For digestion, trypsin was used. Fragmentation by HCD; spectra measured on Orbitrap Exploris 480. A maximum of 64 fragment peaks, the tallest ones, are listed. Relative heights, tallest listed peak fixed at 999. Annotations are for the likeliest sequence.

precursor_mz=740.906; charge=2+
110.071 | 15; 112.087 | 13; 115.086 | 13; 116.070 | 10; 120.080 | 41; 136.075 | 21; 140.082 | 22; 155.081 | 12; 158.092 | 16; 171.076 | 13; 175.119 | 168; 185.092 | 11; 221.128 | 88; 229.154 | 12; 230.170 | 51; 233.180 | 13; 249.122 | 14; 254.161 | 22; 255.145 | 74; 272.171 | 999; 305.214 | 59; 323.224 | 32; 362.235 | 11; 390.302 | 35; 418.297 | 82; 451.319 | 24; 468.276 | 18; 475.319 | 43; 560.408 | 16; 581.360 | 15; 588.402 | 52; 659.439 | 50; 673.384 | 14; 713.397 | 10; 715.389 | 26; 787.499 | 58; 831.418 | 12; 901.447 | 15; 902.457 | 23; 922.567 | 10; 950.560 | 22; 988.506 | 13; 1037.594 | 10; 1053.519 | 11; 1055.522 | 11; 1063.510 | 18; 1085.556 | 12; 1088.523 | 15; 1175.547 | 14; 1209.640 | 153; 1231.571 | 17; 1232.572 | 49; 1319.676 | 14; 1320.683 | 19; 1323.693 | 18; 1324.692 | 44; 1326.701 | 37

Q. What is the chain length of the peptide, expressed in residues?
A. Length: 11 residues.

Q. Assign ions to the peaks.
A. 175.119 [y1], 272.171 [y2], 1063.510 [y10], 418.297 [b1], 475.319 [b2], 588.402 [b3], 659.439 [b4], 787.499 [b5], 950.560 [b6], 1037.594 [b7], 1209.640 [b9], 158.092 [y1-NH3], 254.161 [y2-H2O], 255.145 [y2-NH3], 390.302 [a1], 560.408 [a3], 922.567 [a6], 112.087 [imm(R-NH3)], 136.075 [imm(Y)], 305.214 [whole tag]

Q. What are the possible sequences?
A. [TMTpro]-IGLAQYSGDPR
Confidence in the match: high

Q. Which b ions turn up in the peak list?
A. b1, b2, b3, b4, b5, b6, b7 and b9.

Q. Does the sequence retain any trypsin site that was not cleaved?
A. No site was missed.

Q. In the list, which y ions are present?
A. y1, y2 and y10.